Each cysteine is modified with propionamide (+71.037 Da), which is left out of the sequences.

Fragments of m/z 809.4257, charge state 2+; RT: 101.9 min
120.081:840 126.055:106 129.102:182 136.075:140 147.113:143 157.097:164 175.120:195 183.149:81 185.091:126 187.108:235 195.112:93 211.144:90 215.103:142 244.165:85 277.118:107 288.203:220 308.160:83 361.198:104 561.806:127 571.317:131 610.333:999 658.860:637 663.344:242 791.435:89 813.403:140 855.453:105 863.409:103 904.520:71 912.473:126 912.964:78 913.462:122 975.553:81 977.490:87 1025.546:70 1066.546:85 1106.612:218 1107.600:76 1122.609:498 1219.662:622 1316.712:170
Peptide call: DVSPPPLVVMAFSMK
ID confidence: 99%
Modified residues: none
Bond coverage: 9 of 14
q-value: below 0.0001
Protein match: DNA polymerase alpha catalytic subunit (POLA1, P09884)
Species: Homo sapiens
Neutral mass: 1616.837 Da
Residues the ladder does not order: D1-V2, M10-M14
Marked peaks: [(610.33, "y11++"), (120.08, "immonium F"), (658.86, "y12++"), (1219.66, "y11"), (1122.61, "y10"), (187.11, "a2"), (129.10, "y1-H2O"), (1316.71, "y12"), (157.10, "internal SP-CO"), (147.11, "y1"), (215.10, "b2"), (813.40, "y7"), (561.81, "y10++"), (185.09, "internal SP"), (912.47, "y8"), (195.11, "internal PP"), (211.14, "internal PL"), (183.15, "internal PL-CO"), (904.52, "b9"), (1025.55, "y9")]

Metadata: Source organism: Homo sapiens. The study examines how H3.3K27M oncohistones drive CREB5/ID1 expression to sustain stem-like states in diffuse intrinsic pontine glioma (DIPG) cells, and how CREB5 works with the chromatin remodeler BRG1. This dataset is an anti-Flag immunoprecipitation mass spectrometry experiment in DIPG cells, comparing a Flag-tagged bait with an empty vector control. The digesting enzyme was trypsin. Fragmentation by HCD; spectra measured on Q Exactive HF.